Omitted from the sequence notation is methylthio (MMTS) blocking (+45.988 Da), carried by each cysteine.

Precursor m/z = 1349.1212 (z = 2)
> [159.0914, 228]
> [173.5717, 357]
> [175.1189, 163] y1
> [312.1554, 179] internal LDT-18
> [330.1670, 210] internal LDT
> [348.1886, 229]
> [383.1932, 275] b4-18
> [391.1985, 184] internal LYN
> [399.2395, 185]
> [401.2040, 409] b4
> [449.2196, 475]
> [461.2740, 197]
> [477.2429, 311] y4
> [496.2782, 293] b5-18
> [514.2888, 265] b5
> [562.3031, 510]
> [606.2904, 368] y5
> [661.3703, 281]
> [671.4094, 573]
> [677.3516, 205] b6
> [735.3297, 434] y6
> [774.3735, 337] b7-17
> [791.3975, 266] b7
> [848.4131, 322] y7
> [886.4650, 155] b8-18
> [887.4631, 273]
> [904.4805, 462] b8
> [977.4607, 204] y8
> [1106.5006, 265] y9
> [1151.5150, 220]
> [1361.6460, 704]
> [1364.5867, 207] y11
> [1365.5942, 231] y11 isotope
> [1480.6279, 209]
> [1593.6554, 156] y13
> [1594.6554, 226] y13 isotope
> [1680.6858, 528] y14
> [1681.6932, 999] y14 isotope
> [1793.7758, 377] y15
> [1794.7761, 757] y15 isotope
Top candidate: ALDTLYNIISNDEEEELEENSTR
How sure: very strong
Mods: none | Theoretical neutral mass: 2696.2301 Da | Precursor mass error: -0.8 ppm | Matched intensity: 66% | Cleavages seen: 15 of 22 | Measured neutral mass: 2696.228 Da | Cleavage: one end was not made by the enzyme

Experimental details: The analysed material came from Mus musculus. The sample: material: lacrimal gland; strain: BALB/c; health: healthy control; time: 38 weeks of age; extract: urea lysate, S-Trap tryptic digest. The protein sample was treated with trypsin for digestion. Acquisition: HCD on Orbitrap Fusion ETD.